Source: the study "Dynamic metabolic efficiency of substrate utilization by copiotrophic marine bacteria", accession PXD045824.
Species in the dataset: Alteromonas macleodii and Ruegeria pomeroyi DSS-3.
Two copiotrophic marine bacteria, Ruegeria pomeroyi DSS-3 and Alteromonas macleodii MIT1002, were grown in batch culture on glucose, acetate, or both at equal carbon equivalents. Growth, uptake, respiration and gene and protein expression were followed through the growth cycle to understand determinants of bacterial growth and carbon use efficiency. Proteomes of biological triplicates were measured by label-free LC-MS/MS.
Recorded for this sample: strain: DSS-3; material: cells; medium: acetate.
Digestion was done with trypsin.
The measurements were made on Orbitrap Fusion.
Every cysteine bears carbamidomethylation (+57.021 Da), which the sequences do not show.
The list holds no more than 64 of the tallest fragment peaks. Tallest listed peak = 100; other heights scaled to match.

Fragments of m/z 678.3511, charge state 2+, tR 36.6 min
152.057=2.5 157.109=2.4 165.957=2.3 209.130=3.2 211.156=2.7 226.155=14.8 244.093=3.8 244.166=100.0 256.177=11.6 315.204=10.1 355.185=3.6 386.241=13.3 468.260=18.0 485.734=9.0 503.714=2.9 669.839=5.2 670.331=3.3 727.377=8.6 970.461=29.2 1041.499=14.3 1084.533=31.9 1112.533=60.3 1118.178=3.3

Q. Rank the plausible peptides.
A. RVPDTSAQDAAPK - 0.99

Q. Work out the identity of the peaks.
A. y_2-H2O = 226.155, internal QD = 244.093, y_2 = 244.166, b_2 = 256.177, y_3 = 315.204, b_7-H2O++ = 355.185, y_4 = 386.241, b_4 = 468.260, b_9++ = 485.734, precursor-NH3++ = 669.839, b_7 = 727.377, b_9 = 970.461, b_10 = 1041.499, b_11 = 1112.533

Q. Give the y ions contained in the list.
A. y2, y3 and y4.

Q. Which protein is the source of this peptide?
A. DNA-binding response regulator PetR (petR, Q5LX38, Ruegeria pomeroyi), residues 122 to 134.

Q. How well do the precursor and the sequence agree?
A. The calculated value is m/z 678.3493, and the resulting error is +2.6 ppm.